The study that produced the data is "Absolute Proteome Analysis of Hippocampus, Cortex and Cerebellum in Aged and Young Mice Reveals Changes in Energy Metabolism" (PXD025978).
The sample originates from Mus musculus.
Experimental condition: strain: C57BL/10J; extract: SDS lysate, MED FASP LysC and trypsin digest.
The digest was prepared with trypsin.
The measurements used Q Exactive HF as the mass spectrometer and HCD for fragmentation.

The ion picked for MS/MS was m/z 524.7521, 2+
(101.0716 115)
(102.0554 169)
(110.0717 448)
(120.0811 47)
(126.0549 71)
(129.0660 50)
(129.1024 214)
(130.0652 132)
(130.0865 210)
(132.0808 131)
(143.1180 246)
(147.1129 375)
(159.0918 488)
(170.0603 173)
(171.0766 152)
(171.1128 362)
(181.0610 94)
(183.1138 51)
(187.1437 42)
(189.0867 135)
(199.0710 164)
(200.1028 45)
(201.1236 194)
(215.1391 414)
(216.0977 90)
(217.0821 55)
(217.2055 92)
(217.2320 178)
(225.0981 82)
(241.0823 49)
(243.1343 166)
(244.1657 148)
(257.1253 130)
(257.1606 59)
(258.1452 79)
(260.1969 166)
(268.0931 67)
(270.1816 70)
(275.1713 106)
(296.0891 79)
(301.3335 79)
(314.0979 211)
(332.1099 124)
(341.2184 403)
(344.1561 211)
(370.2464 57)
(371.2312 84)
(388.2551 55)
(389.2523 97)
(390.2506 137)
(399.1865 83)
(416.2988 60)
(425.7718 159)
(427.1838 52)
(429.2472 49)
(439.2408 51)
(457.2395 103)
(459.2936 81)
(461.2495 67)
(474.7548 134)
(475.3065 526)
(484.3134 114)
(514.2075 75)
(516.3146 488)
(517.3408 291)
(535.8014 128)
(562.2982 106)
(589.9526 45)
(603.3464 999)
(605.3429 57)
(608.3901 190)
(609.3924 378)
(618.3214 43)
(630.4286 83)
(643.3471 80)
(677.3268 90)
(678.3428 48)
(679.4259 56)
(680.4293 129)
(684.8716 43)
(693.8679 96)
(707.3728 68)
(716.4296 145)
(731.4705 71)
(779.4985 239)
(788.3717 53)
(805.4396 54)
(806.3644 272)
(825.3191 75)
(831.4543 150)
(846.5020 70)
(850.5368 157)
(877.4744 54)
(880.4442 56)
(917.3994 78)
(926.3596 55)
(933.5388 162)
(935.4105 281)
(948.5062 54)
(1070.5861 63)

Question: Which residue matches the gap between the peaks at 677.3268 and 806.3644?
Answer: The difference is 129.0376, which corresponds to glutamate (E), residue mass 129.0426.

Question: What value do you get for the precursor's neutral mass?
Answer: Result 1047.490 Da; calc: (m/z − 1.00728) × 2.

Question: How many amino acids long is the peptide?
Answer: 8 residues.

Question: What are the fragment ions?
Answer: 159.0918 (immonium W) | 215.1391 (a2) | 147.1129 (y1) | 935.4105 (y7) | 806.3644 (y6) | 129.1024 (y1-H2O) | 130.0865 (y1-NH3) | 102.0554 (immonium E) | 243.1343 (b2) | 101.0716 (immonium Q) | 562.2982 (y4) | 275.1713 (y2) | 677.3268 (y5) | 258.1452 (y2-NH3) | 917.3994 (y7-H2O) | 461.2495 (y3) | 257.1606 (y2-H2O)

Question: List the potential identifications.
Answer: IEEDTWQK, secure
Likely co-fragmented peptide: WTSQHSDTLTLRK [z=3] - 416.2988 (y3) | 630.4286 (y5) | 846.5020 (y7) | 933.5388 (y8)